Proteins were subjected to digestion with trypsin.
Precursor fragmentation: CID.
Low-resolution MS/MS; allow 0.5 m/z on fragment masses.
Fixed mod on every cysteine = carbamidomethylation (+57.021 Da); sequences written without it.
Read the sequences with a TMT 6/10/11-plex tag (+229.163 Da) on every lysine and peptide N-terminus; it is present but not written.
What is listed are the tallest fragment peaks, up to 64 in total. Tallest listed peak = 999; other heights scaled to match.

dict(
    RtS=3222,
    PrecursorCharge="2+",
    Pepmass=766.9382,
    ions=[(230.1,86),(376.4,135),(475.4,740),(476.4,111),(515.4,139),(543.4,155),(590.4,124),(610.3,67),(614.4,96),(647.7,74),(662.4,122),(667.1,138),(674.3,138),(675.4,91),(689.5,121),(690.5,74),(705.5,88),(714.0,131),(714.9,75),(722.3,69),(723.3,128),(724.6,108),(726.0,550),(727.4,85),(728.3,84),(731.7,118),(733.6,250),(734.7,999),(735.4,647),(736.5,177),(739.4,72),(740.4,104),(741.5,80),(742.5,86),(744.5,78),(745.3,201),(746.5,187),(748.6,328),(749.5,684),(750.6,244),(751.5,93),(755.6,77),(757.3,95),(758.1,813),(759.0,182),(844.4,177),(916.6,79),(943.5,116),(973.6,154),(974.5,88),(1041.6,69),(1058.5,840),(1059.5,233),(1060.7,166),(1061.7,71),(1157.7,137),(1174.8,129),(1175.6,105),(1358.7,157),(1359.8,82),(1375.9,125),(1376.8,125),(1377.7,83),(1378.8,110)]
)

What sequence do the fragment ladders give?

The 2+ precursor at m/z 766.9382 corresponds to a neutral mass of 1531.862 Da.

From a start of water plus a proton (19.018), the y ions read from the C-terminal end:
y1 376.4: +357.4 = K(+229.16)
y2 475.4: +99.0 = V
y3 590.4: +115.0 = D
y4 689.5: +99.1 = V
y 1060.7: +371.2 = an unassigned stretch
y 1174.8: +114.1 = N
Intact peptide (MH+) less the final y ion: 358.1 = E with the terminal +229.16

From the N-terminus, the b series, with one proton (1.007) as its origin:
b 674.3: +673.3 = tentatively K(+229.16) + S, after taking off the terminal +229.16, order unknown
b 745.3: +71.0 = A
b 844.4: +99.1 = V
b 943.5: +99.1 = V
b 1058.5: +115.0 = D
Taking water and the last b ion from MH+ leaves 456.4 = tentatively K(+229.16) + V, order unknown

Joining the ladders at b 674.3 and y 1060.7: 201.1 = tentatively N + S, order unknown

What the steps support is EN[201.1 Da]AVVDVK; they leave the rest open.

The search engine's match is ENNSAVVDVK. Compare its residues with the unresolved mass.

- NS: calculated 201.075, observed 201.1
The whole peptide comes to 1531.861 Da, against 1531.862 measured.

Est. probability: 99%
Fragment annotation:
* 376.4 = y1
* 475.4 = y2
* 590.4 = y3
* 689.5 = y4
* 1060.7 = y8
* 1174.8 = y9
* 674.3 = b4
* 745.3 = b5
* 844.4 = b6
* 943.5 = b7
* 1058.5 = b8
* 727.4 = b5-H2O
* 1041.6 = b8-NH3
* 1157.7 = b9 or y9-NH3
* 758.1 = precursor-H2O++
* 476.4 = y2 M+1
* 1059.5 = b8 M+1
* 1061.7 = y8 M+1
* 1175.6 = y9 M+1